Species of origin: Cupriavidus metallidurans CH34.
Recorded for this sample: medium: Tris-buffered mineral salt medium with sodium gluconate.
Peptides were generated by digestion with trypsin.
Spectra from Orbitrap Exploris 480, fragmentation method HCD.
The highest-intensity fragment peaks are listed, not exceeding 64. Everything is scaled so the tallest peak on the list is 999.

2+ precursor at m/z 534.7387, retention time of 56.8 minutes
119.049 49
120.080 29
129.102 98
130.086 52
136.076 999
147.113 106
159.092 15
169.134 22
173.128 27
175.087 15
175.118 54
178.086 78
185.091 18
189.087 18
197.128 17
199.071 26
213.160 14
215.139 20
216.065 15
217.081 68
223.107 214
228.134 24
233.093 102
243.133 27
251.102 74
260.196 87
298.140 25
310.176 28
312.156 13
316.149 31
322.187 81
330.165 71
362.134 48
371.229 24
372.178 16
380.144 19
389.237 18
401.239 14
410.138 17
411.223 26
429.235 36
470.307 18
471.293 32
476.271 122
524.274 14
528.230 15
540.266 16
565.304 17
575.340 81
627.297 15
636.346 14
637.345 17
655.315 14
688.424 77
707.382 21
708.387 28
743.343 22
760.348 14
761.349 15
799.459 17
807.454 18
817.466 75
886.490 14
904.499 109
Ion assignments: 129.102 = y1-H2O | 130.086 = y1-NH3 | 136.076 = immonium Y | 147.113 = y1 | 223.107 = a2 | 233.093 = b2-H2O | 251.102 = b2 | 310.176 = y2 | 410.138 = internal-YMD | 524.274 = y4 | 655.315 = y5
Putative peptide: YSYMDVYK (prob. 98%)
Modifications: none; Molecular formula: C50H69N9O15S; Calculated monoisotopic mass: 1067.4634 Da; Share of listed intensity explained: 49%; Backbone bonds with an ion: 5 of 7; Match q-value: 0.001; From protein: enoyl-CoA hydratase (paaF, Q1LIJ2); Protein's organism: Cupriavidus metallidurans; Precursor neutral mass: 1067.463 Da; Stretches of unproven order: Y1-S2, D5-V6
Likely also present: YSELVSEIK, charge 2, m/z 534.28; its peaks: 260.196 = y2 | 380.144 = b3 | 389.237 = y3 | 476.271 = y4 | 575.340 = y5 | 688.424 = y6 | 817.466 = y7 | 904.499 = y8